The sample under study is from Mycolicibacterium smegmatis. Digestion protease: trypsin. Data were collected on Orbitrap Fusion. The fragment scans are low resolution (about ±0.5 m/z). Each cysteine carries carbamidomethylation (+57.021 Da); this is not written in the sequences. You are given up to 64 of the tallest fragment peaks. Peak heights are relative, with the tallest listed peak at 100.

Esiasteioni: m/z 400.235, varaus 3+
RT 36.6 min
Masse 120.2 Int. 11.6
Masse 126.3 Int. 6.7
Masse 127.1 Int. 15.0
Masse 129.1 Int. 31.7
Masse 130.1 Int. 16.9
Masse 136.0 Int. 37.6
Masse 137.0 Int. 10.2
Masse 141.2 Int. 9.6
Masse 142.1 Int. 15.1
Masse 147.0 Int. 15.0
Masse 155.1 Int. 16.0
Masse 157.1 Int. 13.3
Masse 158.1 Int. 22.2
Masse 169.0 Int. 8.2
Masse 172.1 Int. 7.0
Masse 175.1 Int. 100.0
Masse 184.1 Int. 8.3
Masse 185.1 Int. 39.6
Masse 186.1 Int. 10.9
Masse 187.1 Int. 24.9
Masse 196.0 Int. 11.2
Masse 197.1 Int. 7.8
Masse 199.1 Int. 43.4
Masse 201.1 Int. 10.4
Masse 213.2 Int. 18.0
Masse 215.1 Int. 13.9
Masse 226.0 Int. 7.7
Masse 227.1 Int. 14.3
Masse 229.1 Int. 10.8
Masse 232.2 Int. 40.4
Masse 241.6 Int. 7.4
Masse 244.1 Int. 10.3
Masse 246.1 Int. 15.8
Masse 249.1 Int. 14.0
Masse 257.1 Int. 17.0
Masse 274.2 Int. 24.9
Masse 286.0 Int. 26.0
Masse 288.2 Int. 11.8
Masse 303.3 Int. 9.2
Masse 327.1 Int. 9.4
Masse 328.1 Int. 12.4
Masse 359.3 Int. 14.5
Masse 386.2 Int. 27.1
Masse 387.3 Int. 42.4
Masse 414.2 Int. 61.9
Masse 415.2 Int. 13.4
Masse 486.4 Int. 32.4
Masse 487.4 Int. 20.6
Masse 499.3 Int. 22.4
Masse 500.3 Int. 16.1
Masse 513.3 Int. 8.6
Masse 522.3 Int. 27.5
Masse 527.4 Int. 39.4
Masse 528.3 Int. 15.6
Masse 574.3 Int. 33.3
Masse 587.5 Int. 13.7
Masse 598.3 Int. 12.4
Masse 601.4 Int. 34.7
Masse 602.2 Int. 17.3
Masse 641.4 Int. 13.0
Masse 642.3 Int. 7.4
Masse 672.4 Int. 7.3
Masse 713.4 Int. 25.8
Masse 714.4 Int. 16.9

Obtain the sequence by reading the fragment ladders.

A precursor at m/z 400.235 with charge 3+ means a neutral mass of 1197.683 Da.

In the y series, reading runs from the C-terminus and begins at water plus a proton (19.018):
y1 175.1: +156.1 = R
y2 274.2: +99.1 = V
y3 387.3: +113.1 = L/I
y4 486.4: +99.1 = V
y5 601.4: +115.0 = D
y6 672.4: +71.0 = A
Subtracting the last y ion from MH+: 526.3 = unidentified residues

Reading the b ions from the N-terminus, with a proton (1.007) as the start:
b? 414.2: +413.2 = unidentified residues
b? 527.4: +113.2 = L/I
b? 598.3: +70.9 = A
b? 713.4: +115.1 = D

These steps get as far as (413.2 Da)LADVLVR, leaving the gaps open. I and L are not distinguished.

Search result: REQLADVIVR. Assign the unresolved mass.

The gap of 413.2 is REQ, calculated 413.202.
Calculated mass 1197.683 Da; observed 1197.683 Da.

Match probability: 0.99
Explained peaks: 175.1 is y(1), 414.2 is b(3), 387.3 is y(3), 527.4 is b(4), 601.4 is y(5), 486.4 is y(4), 129.1 is a(1), 386.2 is a(3), 713.4 is b(6), 274.2 is y(2), 158.1 is y(1)-17, 602.2 is y(5) iso1, 528.3 is b(4) iso1, 415.2 is b(3) iso1, 598.3 is b(5), 672.4 is y(6)